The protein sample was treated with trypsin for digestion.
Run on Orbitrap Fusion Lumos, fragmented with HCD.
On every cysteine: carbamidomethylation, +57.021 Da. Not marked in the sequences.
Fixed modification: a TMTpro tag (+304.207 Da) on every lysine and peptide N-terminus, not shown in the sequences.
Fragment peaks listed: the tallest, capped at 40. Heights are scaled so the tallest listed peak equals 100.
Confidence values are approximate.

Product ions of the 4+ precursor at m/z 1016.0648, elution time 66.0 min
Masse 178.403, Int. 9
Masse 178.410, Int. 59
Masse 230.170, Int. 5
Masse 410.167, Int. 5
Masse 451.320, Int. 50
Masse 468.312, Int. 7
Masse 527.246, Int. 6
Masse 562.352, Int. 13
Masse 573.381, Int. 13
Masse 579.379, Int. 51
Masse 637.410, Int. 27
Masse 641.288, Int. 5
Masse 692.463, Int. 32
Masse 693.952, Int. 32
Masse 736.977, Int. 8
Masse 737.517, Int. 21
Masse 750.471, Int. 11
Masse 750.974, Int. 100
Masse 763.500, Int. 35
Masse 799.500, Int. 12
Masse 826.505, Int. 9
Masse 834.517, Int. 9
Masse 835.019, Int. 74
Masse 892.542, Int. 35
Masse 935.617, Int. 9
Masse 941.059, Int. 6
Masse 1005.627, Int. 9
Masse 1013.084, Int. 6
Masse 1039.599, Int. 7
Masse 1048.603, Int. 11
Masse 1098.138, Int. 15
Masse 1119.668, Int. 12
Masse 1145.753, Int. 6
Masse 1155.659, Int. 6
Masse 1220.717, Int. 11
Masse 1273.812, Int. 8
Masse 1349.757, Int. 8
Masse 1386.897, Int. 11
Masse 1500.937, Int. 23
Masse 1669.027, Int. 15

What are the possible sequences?
KPTPIQLNPAPDGSAVNGTSSAETNLEALQK
Match confidence: 99%

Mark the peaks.
750.974: b8++
835.019: b10++
579.379: y2+
451.320: y1+
763.500: y4+
892.542: y5+
693.952: b7++
692.463: y3+
637.410: b6++
1500.937: b8+
737.517: b1+
1669.027: b10+
1098.138: b16++
562.352: y2-NH3+
573.381: b5++
1119.668: y7+
799.500: b9++
1048.603: b15++
1220.717: y8+
1386.897: b7+
935.617: b3+
826.505: b10-NH3++
1005.627: y6+
1349.757: y9+
1273.812: b6+
1039.599: b15-H2O++
468.312: b3++
1145.753: b5+
941.059: b12++
1013.084: b14++
527.246: internal PDGSAV

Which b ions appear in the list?
b1, b3, b5, b6, b7, b8, b9, b10, b12, b14, b15 and b16.

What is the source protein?
Dual specificity mitogen-activated protein kinase kinase 1 (MAP2K1, Q02750), residues 5 to 35.

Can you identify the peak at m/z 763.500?
The peak at m/z 763.500 is assigned to y4+, which represents the last 4 residues (ALQK), charge 1+.

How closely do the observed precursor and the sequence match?
Expected m/z 1016.0638; deviation +1.0 ppm.